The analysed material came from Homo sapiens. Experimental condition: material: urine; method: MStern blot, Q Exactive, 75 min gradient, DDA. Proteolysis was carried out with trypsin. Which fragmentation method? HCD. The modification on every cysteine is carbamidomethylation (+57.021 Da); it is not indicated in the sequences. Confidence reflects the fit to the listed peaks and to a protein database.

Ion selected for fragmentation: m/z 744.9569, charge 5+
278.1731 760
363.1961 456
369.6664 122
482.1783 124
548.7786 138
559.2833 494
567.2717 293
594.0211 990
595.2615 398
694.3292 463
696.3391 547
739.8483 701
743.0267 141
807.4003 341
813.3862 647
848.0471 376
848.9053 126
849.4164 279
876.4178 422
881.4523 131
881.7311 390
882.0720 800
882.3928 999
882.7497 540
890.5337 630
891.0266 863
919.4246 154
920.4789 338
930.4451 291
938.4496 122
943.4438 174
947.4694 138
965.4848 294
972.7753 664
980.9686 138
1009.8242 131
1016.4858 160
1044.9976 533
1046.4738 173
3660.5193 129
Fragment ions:
* 363.1961 = y3
* 482.1783 = b4
* 548.7786 = y8²⁺
* 595.2615 = b5
* 694.3292 = b6
* 696.3391 = y11²⁺
* 739.8483 = y12²⁺
* 807.4003 = b7
* 813.3862 = y13²⁺
* 848.0471 = y22³⁺
* 848.9053 = y14²⁺
* 876.4178 = b8-H2O
* 881.7311 = y23³⁺
* 882.0720 = y23³⁺+i
* 919.4246 = y24³⁺
* 930.4451 = y15²⁺
* 947.4694 = b9-H2O
* 965.4848 = b9
* 980.9686 = y16²⁺
* 1009.8242 = y27³⁺
* 1016.4858 = y17²⁺
* 1044.9976 = y18²⁺
Matches:
#1 CSPHLVLSALTSDNHGATYAFSGTHYWRLDTSR - 0.99
Chemical formula: C163H242N48O51S
Matched intensity: 50%
Protein: Hemopexin (HPX, P02790)
Position in protein: 257-289
Protein's organism: Homo sapiens
Precursor neutral mass: 3719.748 Da
Order not shown by the fragments: C1-H4, S8-A9, S12-H15, G23-H25, Y26-D30, T31-R33